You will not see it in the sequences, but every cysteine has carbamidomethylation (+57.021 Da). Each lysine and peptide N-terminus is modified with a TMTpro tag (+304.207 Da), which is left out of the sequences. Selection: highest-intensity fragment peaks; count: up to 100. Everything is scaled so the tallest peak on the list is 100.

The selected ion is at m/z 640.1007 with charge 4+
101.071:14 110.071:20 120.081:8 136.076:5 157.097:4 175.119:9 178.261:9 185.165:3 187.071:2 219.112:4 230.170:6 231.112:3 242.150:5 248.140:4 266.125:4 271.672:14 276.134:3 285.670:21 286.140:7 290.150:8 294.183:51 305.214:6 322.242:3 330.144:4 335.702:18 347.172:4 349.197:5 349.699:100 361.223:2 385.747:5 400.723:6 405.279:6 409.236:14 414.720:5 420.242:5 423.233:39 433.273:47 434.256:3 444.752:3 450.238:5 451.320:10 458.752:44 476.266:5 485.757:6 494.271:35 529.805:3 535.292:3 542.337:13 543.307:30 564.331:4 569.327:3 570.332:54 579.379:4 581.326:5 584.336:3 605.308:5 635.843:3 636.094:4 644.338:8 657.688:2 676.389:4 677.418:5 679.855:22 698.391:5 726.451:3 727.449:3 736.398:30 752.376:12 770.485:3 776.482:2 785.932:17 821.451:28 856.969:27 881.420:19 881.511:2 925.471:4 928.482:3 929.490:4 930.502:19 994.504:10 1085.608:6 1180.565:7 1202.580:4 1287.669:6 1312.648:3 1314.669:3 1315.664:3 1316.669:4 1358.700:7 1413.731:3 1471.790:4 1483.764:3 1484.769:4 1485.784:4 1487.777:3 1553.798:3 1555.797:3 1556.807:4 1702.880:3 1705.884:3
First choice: QHQFAAVLASDWEYKR (confidence 0.99)
Elemental formula: C105[13C]14H179N27[15N]4O31; Monoisotopic mass: 2556.3734 Da; Source protein: Nebulette (Nebl, Q0II04); Protein's organism: Mus musculus
Marked peaks: y1 at 175.119, y3 at 770.485, y3(2+) at 385.747, y5 at 1085.608, y5(2+) at 543.307, y7 at 1287.669, y7(2+) at 644.338, y8 at 1358.700, y8(2+) at 679.855, y9 at 1471.790, y9(2+) at 736.398, y10(2+) at 785.932, y11(2+) at 821.451, y12(2+) at 856.969, y13(2+) at 930.502, b1 at 433.273, b2 at 570.332, b2(2+) at 285.670, b3 at 698.391, b3(2+) at 349.699, b4(2+) at 423.233, b5(2+) at 458.752, b6(2+) at 494.271, y4-H2O at 881.511, b4-NH3(2+) at 414.720, b5-NH3(2+) at 450.238, b6-NH3(2+) at 485.757, b7-NH3(2+) at 535.292, a1 at 405.279, a2 at 542.337, precursor-NH3(4+) at 635.843, FA internal at 219.112, AAV internal at 242.150, QF-CO internal at 248.140, HQ internal at 266.125, QF internal at 276.134, FAA internal at 290.150, QFA internal at 347.172, imm. Q at 101.071, imm. H at 110.071, imm. F at 120.081, imm. Y at 136.076, whole tag at 305.214, precursor-NH3(4+) isotope at 636.094

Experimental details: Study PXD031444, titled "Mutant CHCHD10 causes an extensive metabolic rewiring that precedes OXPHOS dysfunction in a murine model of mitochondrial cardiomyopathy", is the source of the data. The specimen is from Mus musculus. Sample details: material: heart. Digestion enzyme: trypsin. Instrument: Orbitrap Fusion Lumos; fragmentation: HCD.